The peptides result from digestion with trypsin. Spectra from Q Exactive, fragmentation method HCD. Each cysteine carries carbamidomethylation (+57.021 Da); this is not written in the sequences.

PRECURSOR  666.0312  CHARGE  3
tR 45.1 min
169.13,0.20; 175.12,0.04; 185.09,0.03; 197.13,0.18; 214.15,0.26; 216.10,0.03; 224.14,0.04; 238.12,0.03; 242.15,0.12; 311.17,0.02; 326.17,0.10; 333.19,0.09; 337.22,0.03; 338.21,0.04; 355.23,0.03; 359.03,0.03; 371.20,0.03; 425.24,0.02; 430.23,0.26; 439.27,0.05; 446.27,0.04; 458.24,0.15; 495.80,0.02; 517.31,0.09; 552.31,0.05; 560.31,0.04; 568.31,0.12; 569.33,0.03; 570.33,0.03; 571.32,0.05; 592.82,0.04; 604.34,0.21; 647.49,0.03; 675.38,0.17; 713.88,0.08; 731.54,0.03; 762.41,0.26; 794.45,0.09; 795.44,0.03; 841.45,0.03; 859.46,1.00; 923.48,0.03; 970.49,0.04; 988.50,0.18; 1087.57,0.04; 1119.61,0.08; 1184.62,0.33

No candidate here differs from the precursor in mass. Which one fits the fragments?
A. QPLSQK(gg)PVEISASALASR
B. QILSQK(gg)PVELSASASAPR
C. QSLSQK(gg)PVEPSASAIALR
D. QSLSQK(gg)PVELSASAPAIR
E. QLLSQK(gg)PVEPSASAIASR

Option E. The b and y ions that match come to 8 for A, 11 for B, 2 for C, 2 for D and 17 for E.

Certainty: very high, 99%
Annotation: y(1) 175.12, y(3) 333.19, y(4) 446.27, y(5) 517.31, y(6) 604.34, y(7) 675.38, y(8) 762.41, y(9) 859.46, y(9)++ 430.23, y(10) 988.50, y(11) 1087.57, y(12) 1184.62, y(12)++ 592.82, y(13)++ 713.88, b(2) 242.15, b(3) 355.23, b(5) 570.33, y(9)-H2O 841.45, y(10)-H2O 970.49, b(2)-H2O 224.14, b(3)-H2O 337.22, b(3)-NH3 338.21, b(4)-NH3 425.24, b(5)-H2O 552.31, b(6)-H2O 794.45, b(6)-NH3 795.44, b(9)-H2O 1119.61, b(9)-H2O++ 560.31, a(2) 214.15, int PV-CO 169.13, int PS 185.09, int PV 197.13, int SQ 216.10, int PVE 326.17, int QK(gg) 371.20, int K(gg)PV 439.27, int SQK(gg) 458.24, int K(gg)PVE 568.31, int LSQK(gg) 571.32